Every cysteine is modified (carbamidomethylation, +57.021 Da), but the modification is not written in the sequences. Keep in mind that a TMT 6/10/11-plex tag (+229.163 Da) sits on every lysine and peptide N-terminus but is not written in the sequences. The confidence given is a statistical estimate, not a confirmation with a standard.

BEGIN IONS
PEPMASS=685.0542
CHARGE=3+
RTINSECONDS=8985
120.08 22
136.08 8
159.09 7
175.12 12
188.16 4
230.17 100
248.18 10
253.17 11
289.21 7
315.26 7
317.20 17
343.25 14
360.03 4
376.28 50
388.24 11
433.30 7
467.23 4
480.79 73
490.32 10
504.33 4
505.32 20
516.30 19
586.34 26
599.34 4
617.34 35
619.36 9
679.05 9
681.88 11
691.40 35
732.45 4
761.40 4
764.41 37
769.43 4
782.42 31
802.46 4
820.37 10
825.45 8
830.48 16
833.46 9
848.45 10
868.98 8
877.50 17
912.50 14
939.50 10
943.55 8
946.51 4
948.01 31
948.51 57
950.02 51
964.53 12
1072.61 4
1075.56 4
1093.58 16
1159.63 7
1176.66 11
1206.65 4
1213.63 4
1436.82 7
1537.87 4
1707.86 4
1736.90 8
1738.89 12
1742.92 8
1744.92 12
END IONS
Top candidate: SAQTFLSEIRWEK (0.99)
PTMs: only the fixed ones; Matched intensity: 60%; Cleavages seen: 12 of 12; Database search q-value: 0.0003
Fragment matches: y1 = 376.28; y2 = 505.32; y2^2 = 253.17; y3 = 691.40; y5^2 = 480.79; y7 = 1176.66; y9 = 1436.82; y10 = 1537.87; y10^2 = 769.43; y11^2 = 833.46; y12^2 = 868.98; b1 = 317.20; b2 = 388.24; b3 = 516.30; b4 = 617.34; b5 = 764.41; b6 = 877.50; b7 = 964.53; b8 = 1093.58; b9 = 1206.65; b10^2 = 681.88; y4-NH3 = 830.48; y5-NH3 = 943.55; y6-NH3 = 1072.61; y7-NH3 = 1159.63; b4-H2O = 599.34; b7-H2O = 946.51; b8-H2O = 1075.56; a1 = 289.21; precursor-H2O^3 = 679.05; immonium F = 120.08; immonium W = 159.09; cleaved tag = 230.17

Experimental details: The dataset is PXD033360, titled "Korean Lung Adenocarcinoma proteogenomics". Organism of origin: Homo sapiens. Sample details: material: lung tissue; clinical group: never-smoker lung adenocarcinoma without EGFR or ALK alteration; extract: tryptic peptides, high-pH reversed-phase fraction, global proteome; fraction: 12. The protease used was trypsin. The fragmentation method was HCD, and the measurements were made on Q Exactive.